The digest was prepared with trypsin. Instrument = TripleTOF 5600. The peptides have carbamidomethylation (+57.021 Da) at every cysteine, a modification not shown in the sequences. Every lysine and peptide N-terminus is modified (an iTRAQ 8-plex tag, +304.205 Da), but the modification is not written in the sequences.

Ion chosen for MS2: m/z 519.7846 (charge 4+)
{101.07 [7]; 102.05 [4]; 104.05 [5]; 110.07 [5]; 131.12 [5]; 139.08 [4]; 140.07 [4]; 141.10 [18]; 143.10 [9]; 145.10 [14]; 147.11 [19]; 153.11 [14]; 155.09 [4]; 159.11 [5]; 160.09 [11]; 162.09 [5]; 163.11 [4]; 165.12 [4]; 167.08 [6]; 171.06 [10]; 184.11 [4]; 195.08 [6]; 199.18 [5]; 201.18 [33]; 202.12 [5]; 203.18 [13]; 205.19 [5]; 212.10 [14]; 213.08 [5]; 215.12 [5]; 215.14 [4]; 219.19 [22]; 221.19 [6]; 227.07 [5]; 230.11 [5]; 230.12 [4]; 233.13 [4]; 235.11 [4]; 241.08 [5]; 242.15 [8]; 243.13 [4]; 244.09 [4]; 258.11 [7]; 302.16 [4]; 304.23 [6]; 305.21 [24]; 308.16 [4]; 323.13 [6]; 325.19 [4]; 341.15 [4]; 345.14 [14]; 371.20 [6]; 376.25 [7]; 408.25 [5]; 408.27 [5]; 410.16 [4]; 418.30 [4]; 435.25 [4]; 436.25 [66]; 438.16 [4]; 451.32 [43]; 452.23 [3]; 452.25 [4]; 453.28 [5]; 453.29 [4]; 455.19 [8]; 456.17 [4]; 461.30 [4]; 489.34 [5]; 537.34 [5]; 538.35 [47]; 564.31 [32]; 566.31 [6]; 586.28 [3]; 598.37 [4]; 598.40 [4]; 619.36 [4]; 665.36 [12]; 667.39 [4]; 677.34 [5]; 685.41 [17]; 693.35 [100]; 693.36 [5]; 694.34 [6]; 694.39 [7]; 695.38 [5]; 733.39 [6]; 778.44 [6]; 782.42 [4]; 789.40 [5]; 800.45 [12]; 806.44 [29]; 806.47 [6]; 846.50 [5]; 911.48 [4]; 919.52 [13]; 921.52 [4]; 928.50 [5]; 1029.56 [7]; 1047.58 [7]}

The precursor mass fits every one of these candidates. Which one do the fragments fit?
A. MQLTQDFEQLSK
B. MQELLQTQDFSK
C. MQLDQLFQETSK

Select B (MQELLQTQDFSK). Looking at matched b and y ions, we get 5 for A, 12 for B and 4 for C.

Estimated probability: 99%
Peak identities:
| m/z | ion |
|---|---|
| 693.35 | b3 |
| 436.25 | b1 |
| 538.35 | y2 |
| 451.32 | y1 |
| 564.31 | b2 |
| 806.44 | b4 |
| 305.21 | whole tag |
| 685.41 | y3 |
| 345.14 | int(TQD) |
| 919.52 | b5 |
| 800.45 | y4 |
| 665.36 | a3 |
| 242.15 | int(LQ) |
| 1029.56 | y6 |
| 258.11 | int(QE) |
| 101.07 | imm. Q |
| 1047.58 | b6 |
| 789.40 | b4-NH3 |
| 104.05 | imm. M |
| 408.27 | a1 |
| 928.50 | y5 |
| 911.48 | y5-NH3 |